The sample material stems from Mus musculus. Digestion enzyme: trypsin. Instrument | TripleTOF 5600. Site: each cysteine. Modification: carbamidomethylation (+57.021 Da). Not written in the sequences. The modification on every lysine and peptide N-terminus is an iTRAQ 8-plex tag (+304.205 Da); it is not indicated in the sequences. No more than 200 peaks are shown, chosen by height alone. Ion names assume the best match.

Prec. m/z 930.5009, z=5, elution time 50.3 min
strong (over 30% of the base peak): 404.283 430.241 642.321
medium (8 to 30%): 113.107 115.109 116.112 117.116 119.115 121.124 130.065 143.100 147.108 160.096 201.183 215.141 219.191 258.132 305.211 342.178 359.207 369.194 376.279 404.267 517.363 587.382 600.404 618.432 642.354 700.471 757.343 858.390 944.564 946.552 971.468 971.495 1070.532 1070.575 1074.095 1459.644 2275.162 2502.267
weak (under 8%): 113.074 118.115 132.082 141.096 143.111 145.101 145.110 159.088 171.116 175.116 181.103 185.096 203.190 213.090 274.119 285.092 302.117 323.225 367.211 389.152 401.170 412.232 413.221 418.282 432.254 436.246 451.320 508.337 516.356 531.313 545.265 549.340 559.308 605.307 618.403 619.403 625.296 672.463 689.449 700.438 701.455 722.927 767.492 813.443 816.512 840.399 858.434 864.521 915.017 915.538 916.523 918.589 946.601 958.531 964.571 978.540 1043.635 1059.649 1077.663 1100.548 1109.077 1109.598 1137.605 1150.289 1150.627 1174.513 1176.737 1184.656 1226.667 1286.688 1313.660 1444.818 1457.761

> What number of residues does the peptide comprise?
Residues: 37.

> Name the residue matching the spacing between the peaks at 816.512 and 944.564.
Peak-to-peak difference 128.052; matches glutamine (Q), residue mass 128.059.

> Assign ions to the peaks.
113.11 tag reporter, 115.11 tag reporter, 116.11 tag reporter, 117.12 tag reporter, 118.12 tag reporter, 119.12 tag reporter, 175.12 y1, 274.12 int SW, 305.21 intact tag, 342.18 y3-NH3, 359.21 y3, 376.28 a1, 404.28 b1, 412.23 y4-H2O, 413.22 y4-NH3, 430.24 y4, 517.36 b2, 545.27 y5, 587.38 int PGK, 600.40 b3-H2O, 618.40 b3, 619.40 b3+i, 625.30 y6-NH3, 642.32 y6, 722.93 b10^2, 757.34 y7, 816.51 b5, 840.40 y8-H2O, 858.39 y8, 915.02 b14^2, 944.56 b6, 958.53 b15^2, 964.57 int PGKLYT, 971.47 y9, 978.54 y24^3, 1043.64 b7, 1070.53 y10, 1074.10 y17^2, 1100.55 b17-NH3^2, 1109.08 b17^2, 1137.61 b18^2, 1226.67 b28^3, 1444.82 b10, 2502.27 b20

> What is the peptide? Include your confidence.
VLTPTQVMNRPSSISWDGLDPGKLYTLVLTDPDAPSR
Estimated probability: 99%

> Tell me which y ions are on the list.
y1, y3, y4, y5, y6, y7, y8, y9, y10, y17 and y24.

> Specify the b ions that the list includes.
b1, b2, b3, b5, b6, b7, b10, b14, b15, b17, b18, b20 and b28.